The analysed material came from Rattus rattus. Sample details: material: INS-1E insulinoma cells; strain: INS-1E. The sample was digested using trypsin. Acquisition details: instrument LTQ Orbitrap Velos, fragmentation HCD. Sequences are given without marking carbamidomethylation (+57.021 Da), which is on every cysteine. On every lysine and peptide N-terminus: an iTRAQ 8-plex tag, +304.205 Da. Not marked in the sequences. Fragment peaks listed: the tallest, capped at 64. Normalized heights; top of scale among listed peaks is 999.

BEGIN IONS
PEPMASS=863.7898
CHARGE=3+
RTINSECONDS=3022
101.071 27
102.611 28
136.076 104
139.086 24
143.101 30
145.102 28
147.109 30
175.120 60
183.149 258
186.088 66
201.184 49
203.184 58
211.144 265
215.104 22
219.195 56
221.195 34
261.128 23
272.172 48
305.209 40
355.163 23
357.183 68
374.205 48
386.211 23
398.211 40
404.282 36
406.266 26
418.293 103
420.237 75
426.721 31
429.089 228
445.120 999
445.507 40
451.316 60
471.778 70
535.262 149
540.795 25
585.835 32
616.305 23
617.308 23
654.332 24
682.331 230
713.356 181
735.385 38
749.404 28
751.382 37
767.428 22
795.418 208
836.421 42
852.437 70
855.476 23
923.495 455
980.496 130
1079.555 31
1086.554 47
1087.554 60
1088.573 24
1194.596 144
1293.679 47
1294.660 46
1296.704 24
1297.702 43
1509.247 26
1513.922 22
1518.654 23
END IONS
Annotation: 175.12 -> y1, 272.17 -> y2, 386.21 -> y3, 616.31 -> y5, 713.36 -> y6, 357.18 -> y6 2+, 923.50 -> y8, 1086.55 -> y9, 1296.70 -> y11, 420.24 -> b1, 535.26 -> b2, 682.33 -> b3, 795.42 -> b4, 852.44 -> b5, 980.50 -> b6, 1079.56 -> b7, 1194.60 -> b8, 1293.68 -> b9, 654.33 -> a3, 767.43 -> a4, 374.21 -> internal-PLY, 101.07 -> Q immonium, 136.08 -> Y immonium, 305.21 -> cleaved tag, 1087.55 -> y9 13C, 1088.57 -> y9 13C2, 1294.66 -> b9 13C
Candidate sequences:
  DDFLGQVDVPLYPLPTENPR, 99%
Calculated mass: 2588.3429 Da | Precursor error: +1.8 ppm | Neutral mass: 2588.348 Da | Residues the ladder does not order: P10-L11, P13-L14, T16-E17